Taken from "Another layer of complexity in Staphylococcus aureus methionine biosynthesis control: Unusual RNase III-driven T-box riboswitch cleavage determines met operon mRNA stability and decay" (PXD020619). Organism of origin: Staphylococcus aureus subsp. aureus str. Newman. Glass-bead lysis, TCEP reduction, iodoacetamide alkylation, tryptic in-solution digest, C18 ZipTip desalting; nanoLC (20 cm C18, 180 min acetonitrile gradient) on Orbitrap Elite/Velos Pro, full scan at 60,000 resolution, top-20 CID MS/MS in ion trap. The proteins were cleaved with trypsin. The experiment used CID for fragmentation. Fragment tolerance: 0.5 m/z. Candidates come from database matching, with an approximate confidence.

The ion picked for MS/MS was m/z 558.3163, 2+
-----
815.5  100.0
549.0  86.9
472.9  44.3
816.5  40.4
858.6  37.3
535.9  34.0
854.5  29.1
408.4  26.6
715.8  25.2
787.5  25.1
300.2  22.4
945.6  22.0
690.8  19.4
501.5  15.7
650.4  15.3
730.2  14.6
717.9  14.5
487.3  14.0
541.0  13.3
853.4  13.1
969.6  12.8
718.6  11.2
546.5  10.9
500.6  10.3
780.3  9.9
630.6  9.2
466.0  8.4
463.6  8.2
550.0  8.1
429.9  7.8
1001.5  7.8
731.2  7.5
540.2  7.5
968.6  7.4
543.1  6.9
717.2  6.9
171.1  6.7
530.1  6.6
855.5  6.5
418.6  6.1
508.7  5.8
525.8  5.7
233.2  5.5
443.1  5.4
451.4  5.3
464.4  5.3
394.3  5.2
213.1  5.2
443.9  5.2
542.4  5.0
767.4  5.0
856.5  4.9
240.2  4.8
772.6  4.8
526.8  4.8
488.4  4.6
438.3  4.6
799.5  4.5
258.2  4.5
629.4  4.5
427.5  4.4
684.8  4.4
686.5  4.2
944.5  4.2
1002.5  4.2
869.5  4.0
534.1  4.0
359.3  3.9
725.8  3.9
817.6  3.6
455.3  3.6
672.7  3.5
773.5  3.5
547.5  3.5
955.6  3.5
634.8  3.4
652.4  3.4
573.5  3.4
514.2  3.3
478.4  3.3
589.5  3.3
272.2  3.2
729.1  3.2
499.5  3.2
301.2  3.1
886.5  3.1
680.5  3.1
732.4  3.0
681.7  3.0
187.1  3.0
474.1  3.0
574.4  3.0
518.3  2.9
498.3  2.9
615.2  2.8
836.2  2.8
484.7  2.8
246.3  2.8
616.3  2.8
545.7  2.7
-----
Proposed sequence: (+57.02)-LSAHYGLGLK
Estimated confidence: 0.75
Runners-up: other - 0.25
Observed mass: 1114.618 Da
Labelled peaks: 171.1 b1, 240.2 b2-H2O, 258.2 b2, 300.2 y3-NH3, 438.3 a4, 487.3 y5, 488.4 y5 iso1, 549.0 parent-H2O++, 629.4 b5, 650.4 y6, 686.5 b6, 787.5 y7, 799.5 b7, 858.6 y8, 945.6 y9, 969.6 b9